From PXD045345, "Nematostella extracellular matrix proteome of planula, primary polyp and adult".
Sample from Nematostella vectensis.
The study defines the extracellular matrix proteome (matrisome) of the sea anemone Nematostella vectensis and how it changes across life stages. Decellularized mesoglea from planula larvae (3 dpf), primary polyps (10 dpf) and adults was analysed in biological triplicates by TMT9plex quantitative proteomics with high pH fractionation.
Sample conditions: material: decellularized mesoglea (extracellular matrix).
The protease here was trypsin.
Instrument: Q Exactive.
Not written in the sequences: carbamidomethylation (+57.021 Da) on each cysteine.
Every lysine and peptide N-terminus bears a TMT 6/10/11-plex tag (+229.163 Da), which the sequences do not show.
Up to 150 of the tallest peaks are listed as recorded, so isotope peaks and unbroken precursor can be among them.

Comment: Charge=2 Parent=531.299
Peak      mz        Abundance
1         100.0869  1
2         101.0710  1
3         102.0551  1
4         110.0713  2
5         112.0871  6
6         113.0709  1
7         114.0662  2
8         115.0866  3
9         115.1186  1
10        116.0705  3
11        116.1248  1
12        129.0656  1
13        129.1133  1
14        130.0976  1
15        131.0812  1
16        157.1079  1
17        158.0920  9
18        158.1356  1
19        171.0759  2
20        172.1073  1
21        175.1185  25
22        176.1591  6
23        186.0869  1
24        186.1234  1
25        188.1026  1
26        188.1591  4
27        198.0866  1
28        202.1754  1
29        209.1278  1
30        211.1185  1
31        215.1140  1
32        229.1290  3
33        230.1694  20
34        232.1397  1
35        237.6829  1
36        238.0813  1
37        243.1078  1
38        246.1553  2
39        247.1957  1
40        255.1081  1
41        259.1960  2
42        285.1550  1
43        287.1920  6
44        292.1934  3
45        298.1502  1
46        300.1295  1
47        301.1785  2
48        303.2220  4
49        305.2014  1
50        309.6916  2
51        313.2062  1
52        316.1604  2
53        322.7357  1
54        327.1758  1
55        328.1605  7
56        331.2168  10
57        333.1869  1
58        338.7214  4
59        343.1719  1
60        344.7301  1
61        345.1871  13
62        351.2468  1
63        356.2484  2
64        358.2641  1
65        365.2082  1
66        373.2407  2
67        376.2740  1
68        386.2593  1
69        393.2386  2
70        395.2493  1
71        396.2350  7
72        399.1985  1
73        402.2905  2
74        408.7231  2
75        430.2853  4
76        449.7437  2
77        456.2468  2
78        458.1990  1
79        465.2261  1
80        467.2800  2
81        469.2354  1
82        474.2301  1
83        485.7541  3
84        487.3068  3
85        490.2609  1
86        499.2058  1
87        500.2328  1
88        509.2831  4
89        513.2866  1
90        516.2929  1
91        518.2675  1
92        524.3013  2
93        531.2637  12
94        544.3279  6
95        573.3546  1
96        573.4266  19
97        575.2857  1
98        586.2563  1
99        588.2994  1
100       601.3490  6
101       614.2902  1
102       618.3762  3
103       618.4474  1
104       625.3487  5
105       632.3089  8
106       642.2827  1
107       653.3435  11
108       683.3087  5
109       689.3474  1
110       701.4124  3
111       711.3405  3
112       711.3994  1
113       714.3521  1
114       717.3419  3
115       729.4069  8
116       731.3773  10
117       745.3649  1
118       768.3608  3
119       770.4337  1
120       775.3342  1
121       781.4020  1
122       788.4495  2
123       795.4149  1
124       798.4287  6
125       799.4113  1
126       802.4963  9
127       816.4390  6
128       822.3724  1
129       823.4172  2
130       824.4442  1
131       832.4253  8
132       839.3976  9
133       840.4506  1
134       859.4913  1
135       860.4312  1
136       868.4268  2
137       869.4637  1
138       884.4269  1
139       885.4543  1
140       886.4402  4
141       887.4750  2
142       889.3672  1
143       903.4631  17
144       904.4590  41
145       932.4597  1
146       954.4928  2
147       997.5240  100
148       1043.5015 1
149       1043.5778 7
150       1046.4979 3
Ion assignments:
175.1185,y1
246.1553,y2
333.1869,y3
518.2675,y5
575.2857,y6
632.3089,y7
731.3773,y8
331.2168,b1
430.2853,b2
487.3068,b3
544.3279,b4
601.3490,b5
729.4069,b6
816.4390,b7
887.4750,b8
157.1079,y1-H2O
158.0920,y1-NH3
229.1290,y2-NH3
316.1604,y3-NH3
714.3521,y8-NH3
711.3994,b6-H2O
798.4287,b7-H2O
799.4113,b7-NH3
869.4637,b8-H2O
303.2220,a1
402.2905,a2
573.3546,a5
701.4124,a6
788.4495,a7
243.1078,internal GGQ
300.1295,internal GGGQ
101.0710,Imm-Q
112.0871,Imm-R-NH3
129.1133,Imm-R
230.1694,cleaved tag
First choice: TVGGGQSAR (confidence 0.99)
Mods: only the fixed ones
Share of listed intensity explained: 28%
Bond coverage: 8 of 8
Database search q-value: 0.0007
From protein: Peptidase S1 domain-containing protein (NEMVEDRAFT_v1g83864, A7RJF4)
Position in protein: 137-145
Protein's organism: Nematostella vectensis
Observed mass: 1060.583 Da